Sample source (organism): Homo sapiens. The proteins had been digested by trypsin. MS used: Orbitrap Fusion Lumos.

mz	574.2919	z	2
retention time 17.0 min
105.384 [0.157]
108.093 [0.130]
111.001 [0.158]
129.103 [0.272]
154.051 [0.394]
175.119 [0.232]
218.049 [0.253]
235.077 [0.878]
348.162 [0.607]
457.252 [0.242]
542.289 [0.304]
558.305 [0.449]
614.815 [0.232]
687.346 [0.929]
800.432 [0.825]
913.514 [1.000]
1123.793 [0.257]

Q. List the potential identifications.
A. SM[Oxidation]LLETPQGR (prob. 99%)

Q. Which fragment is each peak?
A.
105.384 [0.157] ?
108.093 [0.130] ?
111.001 [0.158] ?
129.103 [0.272] ?
154.051 [0.394] ?
175.119 [0.232] y1
218.049 [0.253] ?
235.077 [0.878] b2
348.162 [0.607] b3
457.252 [0.242] y4
542.289 [0.304] ?
558.305 [0.449] y5
614.815 [0.232] ?
687.346 [0.929] y6
800.432 [0.825] y7
913.514 [1.000] y8
1123.793 [0.257] ?

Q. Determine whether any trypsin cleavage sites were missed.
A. None were missed.